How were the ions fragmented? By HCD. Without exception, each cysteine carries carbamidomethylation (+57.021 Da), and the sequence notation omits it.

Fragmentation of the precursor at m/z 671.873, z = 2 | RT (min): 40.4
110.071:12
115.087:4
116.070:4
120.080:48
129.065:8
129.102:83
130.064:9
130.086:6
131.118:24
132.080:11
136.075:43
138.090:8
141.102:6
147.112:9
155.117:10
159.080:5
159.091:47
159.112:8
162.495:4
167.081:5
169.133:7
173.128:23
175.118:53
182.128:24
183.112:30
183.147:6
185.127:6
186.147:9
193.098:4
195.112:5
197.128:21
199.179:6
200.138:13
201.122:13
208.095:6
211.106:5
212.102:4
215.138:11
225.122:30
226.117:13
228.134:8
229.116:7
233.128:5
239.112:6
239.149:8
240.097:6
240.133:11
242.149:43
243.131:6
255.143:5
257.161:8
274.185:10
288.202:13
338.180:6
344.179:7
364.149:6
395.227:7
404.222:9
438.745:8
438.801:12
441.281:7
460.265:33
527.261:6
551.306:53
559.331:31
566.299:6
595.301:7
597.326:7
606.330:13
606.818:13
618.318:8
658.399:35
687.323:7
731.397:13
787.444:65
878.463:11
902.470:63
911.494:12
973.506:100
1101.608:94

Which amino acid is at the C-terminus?
Arginine [R].

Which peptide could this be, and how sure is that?
IQKADEVVWVR
Match confidence: 99%

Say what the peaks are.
{"973.506": "y8", "1101.608": "y9", "787.444": "y6", "902.470": "y7", "175.118": "y1", "551.306": "y9++", "159.091": "immonium W", "242.149": "b2", "658.399": "y5", "460.265": "y3", "559.331": "y4", "225.122": "b2-NH3", "606.330": "y10-H2O++", "200.138": "internal KA", "606.818": "y10-NH3++", "201.122": "internal EV-CO", "274.185": "y2", "257.161": "y2-NH3", "441.281": "b4", "229.116": "internal EV", "211.106": "internal EV-H2O"}

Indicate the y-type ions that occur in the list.
y1, y2, y3, y4, y5, y6, y7, y8 and y9.

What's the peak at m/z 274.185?
The annotation at m/z 274.185 is y2, which stands for the last 2 residues (VR), charge 1+.

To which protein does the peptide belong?
Aspartate--tRNA ligase, cytoplasmic (DARS1, P14868), residues 53 to 63.

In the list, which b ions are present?
b2 and b4.